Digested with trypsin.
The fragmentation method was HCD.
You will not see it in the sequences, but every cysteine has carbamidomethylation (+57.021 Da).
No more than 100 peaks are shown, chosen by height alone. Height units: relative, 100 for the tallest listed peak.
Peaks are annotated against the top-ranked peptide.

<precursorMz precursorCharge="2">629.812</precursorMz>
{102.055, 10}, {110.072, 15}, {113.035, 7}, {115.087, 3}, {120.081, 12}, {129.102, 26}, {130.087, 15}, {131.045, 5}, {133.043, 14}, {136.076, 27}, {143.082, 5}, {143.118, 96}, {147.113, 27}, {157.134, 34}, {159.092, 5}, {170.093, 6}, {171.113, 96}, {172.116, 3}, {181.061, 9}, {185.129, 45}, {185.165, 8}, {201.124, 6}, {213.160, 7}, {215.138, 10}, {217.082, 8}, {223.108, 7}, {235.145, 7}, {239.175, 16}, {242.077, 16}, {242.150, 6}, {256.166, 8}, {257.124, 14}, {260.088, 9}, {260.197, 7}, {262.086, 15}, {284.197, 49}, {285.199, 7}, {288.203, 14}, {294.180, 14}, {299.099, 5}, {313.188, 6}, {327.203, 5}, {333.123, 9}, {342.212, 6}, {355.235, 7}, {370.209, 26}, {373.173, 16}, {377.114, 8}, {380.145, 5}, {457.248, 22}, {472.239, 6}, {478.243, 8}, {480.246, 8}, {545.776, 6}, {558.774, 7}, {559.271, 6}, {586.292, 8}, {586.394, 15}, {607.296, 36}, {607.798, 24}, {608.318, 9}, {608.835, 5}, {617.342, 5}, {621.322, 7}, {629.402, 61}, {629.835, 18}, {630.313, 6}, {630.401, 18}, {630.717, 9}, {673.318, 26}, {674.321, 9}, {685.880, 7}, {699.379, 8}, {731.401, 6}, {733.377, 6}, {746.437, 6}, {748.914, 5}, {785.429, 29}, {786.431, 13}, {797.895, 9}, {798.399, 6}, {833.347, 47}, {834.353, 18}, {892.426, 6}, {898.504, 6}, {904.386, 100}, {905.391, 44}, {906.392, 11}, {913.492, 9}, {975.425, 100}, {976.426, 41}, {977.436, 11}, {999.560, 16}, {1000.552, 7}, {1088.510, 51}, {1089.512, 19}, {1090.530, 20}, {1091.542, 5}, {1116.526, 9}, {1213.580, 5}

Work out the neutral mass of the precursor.
1257.609 Da, calculated as (m/z − 1.00728) × 2.

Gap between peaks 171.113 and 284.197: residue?
Gap 113.084: leucine or isoleucine (L/I), residue mass 113.084.

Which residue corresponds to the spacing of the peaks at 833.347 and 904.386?
Between the peaks lies a gap of 71.039, matching alanine (A), for which the residue mass is 71.037.

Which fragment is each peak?
102.06 = imm. E, 115.09 = AA-CO internal, 120.08 = imm. F, 129.10 = y1-H2O, 130.09 = y1-NH3, 133.04 = imm. C(cam), 136.08 = imm. Y, 143.08 = AA internal, 143.12 = a2, 147.11 = y1, 157.13 = LA-CO internal, 171.11 = b2, 172.12 = b2 isotope, 185.13 = LA internal, 185.17 = VL-CO internal, 213.16 = VL internal, 217.08 = SE internal, 256.17 = LAA internal, 284.20 = b3, 285.20 = b3 isotope, 294.18 = y2, 355.24 = b4, 377.11 = CSE internal, 380.15 = SEY internal, 457.25 = y3, 586.29 = b6, 673.32 = y5, 674.32 = y5 isotope, 833.35 = y6, 834.35 = y6 isotope, 904.39 = y7, 905.39 = y7 isotope, 906.39 = y7 2nd isotope, 975.43 = y8, 976.43 = y8 isotope, 977.44 = y8 2nd isotope, 1088.51 = y9, 1089.51 = y9 isotope

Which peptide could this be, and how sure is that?
AVLAACSEYFK
How sure: confident, 99%

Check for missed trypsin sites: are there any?
No missed cleavages.